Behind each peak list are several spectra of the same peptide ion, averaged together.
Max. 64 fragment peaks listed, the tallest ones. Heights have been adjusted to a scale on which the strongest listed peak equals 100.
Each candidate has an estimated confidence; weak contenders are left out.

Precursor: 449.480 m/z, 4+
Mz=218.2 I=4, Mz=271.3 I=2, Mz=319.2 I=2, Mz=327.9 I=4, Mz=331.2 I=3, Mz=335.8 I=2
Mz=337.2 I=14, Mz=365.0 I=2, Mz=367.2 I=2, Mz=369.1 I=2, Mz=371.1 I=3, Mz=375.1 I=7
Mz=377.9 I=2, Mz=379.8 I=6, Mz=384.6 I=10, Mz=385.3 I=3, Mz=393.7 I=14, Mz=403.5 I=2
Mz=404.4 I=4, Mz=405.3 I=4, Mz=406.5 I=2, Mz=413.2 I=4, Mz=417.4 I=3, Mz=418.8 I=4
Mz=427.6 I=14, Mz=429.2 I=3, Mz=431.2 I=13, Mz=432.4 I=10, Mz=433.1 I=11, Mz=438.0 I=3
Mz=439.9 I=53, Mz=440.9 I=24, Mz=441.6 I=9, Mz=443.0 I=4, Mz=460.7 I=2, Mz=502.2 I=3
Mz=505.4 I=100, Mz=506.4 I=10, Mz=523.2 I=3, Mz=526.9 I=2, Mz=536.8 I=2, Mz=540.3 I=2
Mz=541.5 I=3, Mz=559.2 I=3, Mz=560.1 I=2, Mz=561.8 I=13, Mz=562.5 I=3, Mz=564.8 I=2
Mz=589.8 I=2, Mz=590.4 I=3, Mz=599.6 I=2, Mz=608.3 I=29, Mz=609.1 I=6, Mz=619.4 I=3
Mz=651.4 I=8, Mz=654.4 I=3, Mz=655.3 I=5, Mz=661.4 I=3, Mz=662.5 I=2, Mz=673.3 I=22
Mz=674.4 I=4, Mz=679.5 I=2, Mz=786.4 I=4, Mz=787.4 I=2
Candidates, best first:
1) RDDDGNIIEIIHGEAK	very high
Modified residues: none; Calculated monoisotopic mass: 1793.8908 Da; Explained intensity: 52%; Backbone bonds with an ion: 7 of 15; Organism: Schizosaccharomyces pombe; Residues the ladder does not order: R1-D4, I8-I10, I11-H12, G13-E14, A15-K16
Fragment ions: 218.2 [y2+]; 337.2 [b6++ or y9+++]; 393.7 [b7++]; 404.4 [y4+]; 439.9 [y8-H2O++]; 441.6 [b8-H2O++ or b8-NH3++]; 502.2 [b4+]; 505.4 [y9++]; 559.2 [b5+]; 561.8 [y10++]; 654.4 [y6+]; 655.3 [b6-H2O+]; 673.3 [b6+]; 674.4 [b6+ iso1]; 786.4 [b7+]; 787.4 [b7+ iso1]

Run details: Organism of origin: Schizosaccharomyces pombe. Fragmentation technique: CID. Expect fragment mass errors of up to 0.5 m/z.